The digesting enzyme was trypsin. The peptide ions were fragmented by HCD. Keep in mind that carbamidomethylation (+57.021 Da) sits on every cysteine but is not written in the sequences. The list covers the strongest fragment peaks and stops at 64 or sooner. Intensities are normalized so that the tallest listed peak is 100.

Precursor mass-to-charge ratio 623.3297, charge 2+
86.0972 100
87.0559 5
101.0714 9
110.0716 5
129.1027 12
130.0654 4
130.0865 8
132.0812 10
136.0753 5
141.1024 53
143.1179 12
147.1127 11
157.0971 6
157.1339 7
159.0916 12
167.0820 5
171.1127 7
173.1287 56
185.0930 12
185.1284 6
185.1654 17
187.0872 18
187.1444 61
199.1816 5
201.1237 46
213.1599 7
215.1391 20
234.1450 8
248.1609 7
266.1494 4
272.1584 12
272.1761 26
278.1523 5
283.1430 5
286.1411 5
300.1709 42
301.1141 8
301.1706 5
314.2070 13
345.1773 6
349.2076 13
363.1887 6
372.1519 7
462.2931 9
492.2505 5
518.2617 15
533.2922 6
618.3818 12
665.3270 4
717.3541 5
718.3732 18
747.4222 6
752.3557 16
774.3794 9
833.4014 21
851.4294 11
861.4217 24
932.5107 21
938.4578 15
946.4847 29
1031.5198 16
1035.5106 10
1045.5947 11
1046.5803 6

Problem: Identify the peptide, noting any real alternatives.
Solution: TLGISGPQDVMK [confident, 98%]

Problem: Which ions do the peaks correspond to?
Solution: {"imm. L/I": 86.0972, "imm. Q": 101.0714, "y1-H2O": 129.1027, "y1-NH3": 130.0865, "y1": 147.1127, "a2": 187.1444, "b2": 215.1391, "b3": 272.1584, "y2": 278.1523, "y4": 492.2505, "y6": 717.3541, "y7": 774.3794, "b9-H2O": 851.4294, "y8": 861.4217, "y10": 1031.5198}
Likely co-fragmented peptide: LWIDGQAVESK, 2+, precursor 623.33. Ions: y2 234.1450, b2 300.1709, y3 363.1887, y5 533.2922, y7 718.3732, y8 833.4014, y9 946.4847